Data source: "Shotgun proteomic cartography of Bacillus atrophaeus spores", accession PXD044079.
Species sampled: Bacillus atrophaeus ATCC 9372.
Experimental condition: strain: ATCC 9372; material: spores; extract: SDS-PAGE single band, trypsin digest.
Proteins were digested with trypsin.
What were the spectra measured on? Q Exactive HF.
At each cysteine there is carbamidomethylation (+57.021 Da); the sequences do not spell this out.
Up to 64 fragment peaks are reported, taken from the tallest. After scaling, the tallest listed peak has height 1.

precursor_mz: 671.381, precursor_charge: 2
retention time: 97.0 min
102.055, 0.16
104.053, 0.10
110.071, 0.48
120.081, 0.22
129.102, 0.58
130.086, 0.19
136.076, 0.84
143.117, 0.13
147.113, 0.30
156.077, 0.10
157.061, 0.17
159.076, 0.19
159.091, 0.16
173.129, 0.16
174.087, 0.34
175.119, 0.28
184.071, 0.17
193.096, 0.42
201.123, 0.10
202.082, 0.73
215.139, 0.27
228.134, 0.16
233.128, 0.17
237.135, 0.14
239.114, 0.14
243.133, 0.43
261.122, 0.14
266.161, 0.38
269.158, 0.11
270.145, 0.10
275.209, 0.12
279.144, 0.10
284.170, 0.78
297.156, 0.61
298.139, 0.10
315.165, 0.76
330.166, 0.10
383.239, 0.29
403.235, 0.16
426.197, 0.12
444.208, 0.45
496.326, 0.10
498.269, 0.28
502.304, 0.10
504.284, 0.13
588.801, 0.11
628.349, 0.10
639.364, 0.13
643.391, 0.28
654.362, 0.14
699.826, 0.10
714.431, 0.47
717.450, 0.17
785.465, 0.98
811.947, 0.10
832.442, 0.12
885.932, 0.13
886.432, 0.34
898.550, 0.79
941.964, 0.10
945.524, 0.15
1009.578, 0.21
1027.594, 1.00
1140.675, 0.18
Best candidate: NSIEIAAFLVHK
Certainty: very strong, 99%
Alternative assignments: none found
PTMs: none | Chemical formula: C62H100N16O17 | Share of listed intensity explained: 68% | From protein: Amidohydrolase amhX (BATR1942_20150, A0ABM5M4H0) | Position in protein: 192-203 | Measured neutral mass: 1340.747 Da | Residues whose order the peaks leave open: N1-S2
Explained peaks:
147.113 y1
284.170 y2
383.239 y3
496.326 y4
643.391 y5
714.431 y6
785.465 y7
898.550 y8
1027.594 y9
1140.675 y10
202.082 b2
315.165 b3
444.208 b4
129.102 y1-18
130.086 y1-17
266.161 y2-18
1009.578 y9-18
184.071 b2-18
297.156 b3-18
298.139 b3-17
426.197 b4-18
174.087 a2
173.129 internal SI-28
201.123 internal SI
215.139 internal IE-28
237.135 internal VH
243.133 internal IE
330.166 internal SIE
403.235 internal IAAF
102.055 immonium E
110.071 immonium H
120.081 immonium F